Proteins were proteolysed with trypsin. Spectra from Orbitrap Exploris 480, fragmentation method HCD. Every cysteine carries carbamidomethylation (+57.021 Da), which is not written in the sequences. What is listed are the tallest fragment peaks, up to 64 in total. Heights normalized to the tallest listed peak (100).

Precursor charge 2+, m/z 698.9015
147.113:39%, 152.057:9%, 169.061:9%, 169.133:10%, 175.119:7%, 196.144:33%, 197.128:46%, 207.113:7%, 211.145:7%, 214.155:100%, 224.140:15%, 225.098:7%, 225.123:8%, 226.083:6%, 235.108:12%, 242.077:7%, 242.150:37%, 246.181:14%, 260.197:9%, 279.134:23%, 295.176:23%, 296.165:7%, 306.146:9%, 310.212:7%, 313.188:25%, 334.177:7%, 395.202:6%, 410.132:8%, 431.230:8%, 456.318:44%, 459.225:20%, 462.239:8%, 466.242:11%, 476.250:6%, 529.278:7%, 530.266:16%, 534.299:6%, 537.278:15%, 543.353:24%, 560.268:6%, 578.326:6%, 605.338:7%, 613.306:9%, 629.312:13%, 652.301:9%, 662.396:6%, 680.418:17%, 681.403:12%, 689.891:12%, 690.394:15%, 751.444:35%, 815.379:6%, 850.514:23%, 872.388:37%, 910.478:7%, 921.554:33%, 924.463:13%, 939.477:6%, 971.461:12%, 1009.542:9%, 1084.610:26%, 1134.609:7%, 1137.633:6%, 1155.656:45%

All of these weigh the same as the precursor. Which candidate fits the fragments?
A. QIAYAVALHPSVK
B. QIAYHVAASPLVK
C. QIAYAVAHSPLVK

Candidate C, QIAYAVAHSPLVK. The counts of b and y ions that match are 12 for A, 12 for B and 14 for C.

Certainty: very high
Explained peaks:
y1: 147.11
internal AY-CO: 207.11
internal PL: 211.15
a2: 214.16
b2-H2O: 224.14
internal HS: 225.10
b2-NH3: 225.12
internal AY: 235.11
b2: 242.15
y2: 246.18
b3-H2O: 295.18
b3-NH3: 296.17
internal AYA: 306.15
internal PLV: 310.21
b3: 313.19
internal YAV: 334.18
internal VAHS: 395.20
y4: 456.32
b4-NH3: 459.23
b9-H2O²⁺: 462.24
b4: 476.25
b5-H2O: 529.28
b5-NH3: 530.27
y10-NH3²⁺: 534.30
y5: 543.35
y11²⁺: 578.33
y6-H2O: 662.40
y6: 680.42
precursor-H2O²⁺: 689.89
precursor-NH3²⁺: 690.39
y7: 751.44
y8: 850.51
y9: 921.55
b9-NH3: 924.46
y10: 1084.61
y11-H2O: 1137.63
y11: 1155.66